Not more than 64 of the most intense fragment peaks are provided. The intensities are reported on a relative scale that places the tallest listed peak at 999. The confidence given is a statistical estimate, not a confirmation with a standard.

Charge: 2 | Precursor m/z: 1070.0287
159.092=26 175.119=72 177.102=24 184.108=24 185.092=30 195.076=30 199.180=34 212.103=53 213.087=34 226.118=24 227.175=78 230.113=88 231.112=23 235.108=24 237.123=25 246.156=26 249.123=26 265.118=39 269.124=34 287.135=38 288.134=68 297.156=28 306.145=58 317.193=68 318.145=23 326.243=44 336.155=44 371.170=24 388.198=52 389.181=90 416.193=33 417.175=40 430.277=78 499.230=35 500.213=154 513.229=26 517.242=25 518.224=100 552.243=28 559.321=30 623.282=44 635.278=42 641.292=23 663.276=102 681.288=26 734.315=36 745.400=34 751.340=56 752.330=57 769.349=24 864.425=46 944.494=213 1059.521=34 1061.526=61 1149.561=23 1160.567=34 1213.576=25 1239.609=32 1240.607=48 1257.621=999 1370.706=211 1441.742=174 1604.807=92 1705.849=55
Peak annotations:
175.119,y1
246.156,y2
317.193,y3
430.277,y4
559.321,y5
745.400,y6
944.494,y8
1059.521,y9
1160.567,y10
1257.621,y11
1370.706,y12
1441.742,y13
1604.807,y14
1705.849,y15
230.113,b2
287.135,b3
769.349,b7
1239.609,y11-H2O
212.103,b2-H2O
213.087,b2-NH3
269.124,b3-H2O
416.193,b4-H2O
417.175,b4-NH3
517.242,b5-H2O
518.224,b5-NH3
681.288,b6-NH3
751.340,b7-H2O
752.330,b7-NH3
864.425,b8-H2O
231.112,internal FT-H2O
235.108,internal YA
237.123,internal TY-CO
249.123,internal FT
265.118,internal TY
288.134,internal TGF-H2O
306.145,internal TGF
318.145,internal TYA-H2O
336.155,internal TYA
513.229,internal PTDAQ
159.092,imm(W)
1240.607,y11-H2O isotope
Putative IDs:
- QTGFTYALPTDAQWEIAAR, 0.99
PTMs: none; Chemical formula: C97H143N25O30; Precursor error: -0.2 ppm; Explained intensity: 75%; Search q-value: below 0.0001; Protein: Exported protein (VSAL_II0821, B6ES89); Position in protein: 506-524; Protein's organism: Aliivibrio salmonicida; Neutral mass: 2138.043 Da; Residues whose order the peaks leave open: Q1-T2, A12-Q13

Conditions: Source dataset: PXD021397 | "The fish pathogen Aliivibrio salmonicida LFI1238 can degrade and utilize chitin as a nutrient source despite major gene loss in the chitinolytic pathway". Material from Aliivibrio salmonicida LFI1238 was analysed. Conditions of this sample: strain: LFI1238; medium: minimal medium with 1% beta-chitin as sole carbon source; time: mid-exponential phase. Digestion enzyme: trypsin. The peptide ions were fragmented by HCD; the mass spectrometer was Q Exactive.